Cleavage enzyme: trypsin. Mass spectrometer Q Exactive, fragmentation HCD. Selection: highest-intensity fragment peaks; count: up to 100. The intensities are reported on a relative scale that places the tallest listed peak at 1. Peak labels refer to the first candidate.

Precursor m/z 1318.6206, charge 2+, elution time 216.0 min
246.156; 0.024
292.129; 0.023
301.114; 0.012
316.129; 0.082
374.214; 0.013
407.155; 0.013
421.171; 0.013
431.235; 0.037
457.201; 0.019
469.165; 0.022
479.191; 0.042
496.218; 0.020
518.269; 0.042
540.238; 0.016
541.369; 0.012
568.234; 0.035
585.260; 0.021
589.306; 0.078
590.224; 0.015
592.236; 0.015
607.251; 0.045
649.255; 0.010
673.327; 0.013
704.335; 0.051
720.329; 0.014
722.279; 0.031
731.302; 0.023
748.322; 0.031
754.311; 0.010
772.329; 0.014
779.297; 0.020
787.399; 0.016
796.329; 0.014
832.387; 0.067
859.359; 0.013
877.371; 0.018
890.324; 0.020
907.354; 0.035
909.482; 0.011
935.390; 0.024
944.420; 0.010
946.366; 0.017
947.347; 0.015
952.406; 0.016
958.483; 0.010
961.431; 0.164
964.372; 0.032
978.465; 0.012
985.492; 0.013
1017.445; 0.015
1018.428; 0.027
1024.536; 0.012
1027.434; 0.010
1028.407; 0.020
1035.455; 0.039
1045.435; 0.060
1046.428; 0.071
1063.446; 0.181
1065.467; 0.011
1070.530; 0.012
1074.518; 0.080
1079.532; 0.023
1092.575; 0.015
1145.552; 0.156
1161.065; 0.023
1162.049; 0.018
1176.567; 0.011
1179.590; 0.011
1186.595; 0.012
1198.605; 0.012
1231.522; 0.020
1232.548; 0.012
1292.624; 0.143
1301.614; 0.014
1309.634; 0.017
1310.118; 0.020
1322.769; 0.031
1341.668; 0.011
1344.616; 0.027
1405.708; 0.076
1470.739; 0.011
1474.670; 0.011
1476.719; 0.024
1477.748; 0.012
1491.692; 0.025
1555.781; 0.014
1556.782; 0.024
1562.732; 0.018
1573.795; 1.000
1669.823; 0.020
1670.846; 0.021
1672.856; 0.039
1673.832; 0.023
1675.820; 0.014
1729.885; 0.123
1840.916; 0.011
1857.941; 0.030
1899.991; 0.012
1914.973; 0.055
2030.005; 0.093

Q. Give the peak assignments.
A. y2 at 246.156, internal YQ at 292.129, internal QN(deam)G at 301.114, b2 at 316.129, y3 at 374.214, internal YQN(deam) at 407.155, internal EYQ at 421.171, y4 at 431.235, b3 at 479.191, y5 at 518.269, y6 at 589.306, b4-17 at 590.224, b4 at 607.251, y7 at 704.335, b5 at 722.279, b6 at 779.297, y15^2 at 787.399, y8 at 832.387, b7-17 at 890.324, b7 at 907.354, y9-17 at 944.420, b8-18 at 946.366, b8-17 at 947.347, y9 at 961.431, b8 at 964.372, a9 at 1035.455, b9-18 at 1045.435, b9-17 at 1046.428, b9 at 1063.446, y21-18^2 at 1070.530, y10 at 1074.518, y21^2 at 1079.532, y11 at 1145.552, y22^2 at 1161.065, b11 at 1231.522, y12 at 1292.624, prec-18^2 at 1309.634, prec-17^2 at 1310.118, b12 at 1344.616, y13 at 1405.708, b13-17 at 1474.670, y14 at 1476.719, b13 at 1491.692, y15-18 at 1555.781, y15-17 at 1556.782, b14 at 1562.732, y15 at 1573.795, y16 at 1672.856, b15 at 1675.820, y17 at 1729.885, y18-17 at 1840.916, y18 at 1857.941, y19 at 1914.973, y20 at 2030.005

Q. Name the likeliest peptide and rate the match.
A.
1. WEYQN(deam)GQGVPALFAIEQDASGQAR 99%